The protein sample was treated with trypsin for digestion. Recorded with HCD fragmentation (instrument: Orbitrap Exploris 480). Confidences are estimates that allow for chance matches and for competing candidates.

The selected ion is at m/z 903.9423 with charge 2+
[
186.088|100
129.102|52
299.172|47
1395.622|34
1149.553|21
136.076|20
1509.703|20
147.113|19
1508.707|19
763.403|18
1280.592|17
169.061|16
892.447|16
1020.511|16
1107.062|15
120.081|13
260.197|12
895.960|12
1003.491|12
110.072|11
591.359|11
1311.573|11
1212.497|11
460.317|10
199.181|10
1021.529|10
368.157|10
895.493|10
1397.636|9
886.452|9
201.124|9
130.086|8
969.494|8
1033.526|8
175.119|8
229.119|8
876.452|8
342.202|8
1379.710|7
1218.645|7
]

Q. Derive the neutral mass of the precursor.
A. Mass (neutral) 1805.870 Da, computed as (m/z − 1.00728) × 2.

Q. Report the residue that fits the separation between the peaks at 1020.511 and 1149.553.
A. Taking the difference yields 129.042, in agreement with glutamate (E), residue mass 129.043.

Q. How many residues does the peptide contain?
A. Residue count: 16.

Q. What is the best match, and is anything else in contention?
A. GQILDMEQEGDMSIIK [high]

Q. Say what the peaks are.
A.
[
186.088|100 [b2]
129.102|52 [y1-H2O]
299.172|47 [b3]
1395.622|34 [y12]
1149.553|21 [y10]
136.076|20 [?]
1509.703|20 [y13 M+1]
147.113|19 [y1]
1508.707|19 [y13]
763.403|18 [y7]
1280.592|17 [y11]
169.061|16 [b2-NH3]
892.447|16 [y8]
1020.511|16 [y9]
1107.062|15 [?]
120.081|13 [?]
260.197|12 [y2]
895.960|12 [?]
1003.491|12 [y9-NH3]
110.072|11 [?]
591.359|11 [y5]
1311.573|11 [?]
1212.497|11 [?]
460.317|10 [y4]
199.181|10 [?]
1021.529|10 [?]
368.157|10 [?]
895.493|10 [?]
1397.636|9 [?]
886.452|9 [?]
201.124|9 [SI internal]
130.086|8 [y1-NH3]
969.494|8 [?]
1033.526|8 [?]
175.119|8 [?]
229.119|8 [LD internal]
876.452|8 [?]
342.202|8 [ILD internal]
1379.710|7 [?]
1218.645|7 [?]
]

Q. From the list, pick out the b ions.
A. b2 and b3.